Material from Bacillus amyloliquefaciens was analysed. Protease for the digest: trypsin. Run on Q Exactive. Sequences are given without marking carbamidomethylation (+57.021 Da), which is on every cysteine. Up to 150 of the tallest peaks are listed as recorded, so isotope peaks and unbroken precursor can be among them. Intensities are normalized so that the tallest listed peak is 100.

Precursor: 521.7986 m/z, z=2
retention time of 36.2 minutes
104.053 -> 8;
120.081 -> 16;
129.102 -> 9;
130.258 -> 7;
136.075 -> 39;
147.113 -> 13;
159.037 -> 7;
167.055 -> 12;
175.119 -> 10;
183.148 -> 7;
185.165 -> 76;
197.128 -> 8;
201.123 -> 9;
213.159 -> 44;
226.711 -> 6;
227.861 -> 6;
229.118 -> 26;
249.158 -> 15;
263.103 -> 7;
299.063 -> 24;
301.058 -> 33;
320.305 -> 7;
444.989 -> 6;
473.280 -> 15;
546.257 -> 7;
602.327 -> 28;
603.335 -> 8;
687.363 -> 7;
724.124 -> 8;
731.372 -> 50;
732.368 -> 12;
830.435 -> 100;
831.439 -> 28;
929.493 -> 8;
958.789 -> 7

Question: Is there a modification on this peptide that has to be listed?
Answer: None to report.

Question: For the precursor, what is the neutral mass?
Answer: It is 1041.583 Da, since (m/z − 1.00728) × 2 gives that value.

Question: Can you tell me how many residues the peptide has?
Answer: The peptide is 10 residues long.

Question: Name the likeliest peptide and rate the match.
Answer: IVVEEGIAGR 99%

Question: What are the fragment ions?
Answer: 830.435 y_8 | 185.165 a_2 | 731.372 y_7 | 213.159 b_2 | 831.439 y_8 13C | 602.327 y_6 | 229.118 VE internal | 473.280 y_5 | 175.119 y_1 | 201.123 VE-CO internal | 603.335 y_6 13C | 929.493 y_9

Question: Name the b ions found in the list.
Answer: b2.

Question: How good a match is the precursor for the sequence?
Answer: That is an error of +0.8 ppm, since the calculated m/z is 521.7982.

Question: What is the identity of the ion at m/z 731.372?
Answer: The signal at m/z 731.372 corresponds to y_7, namely the last 7 residues (EEGIAGR), charge 1+.

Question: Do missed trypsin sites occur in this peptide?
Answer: None.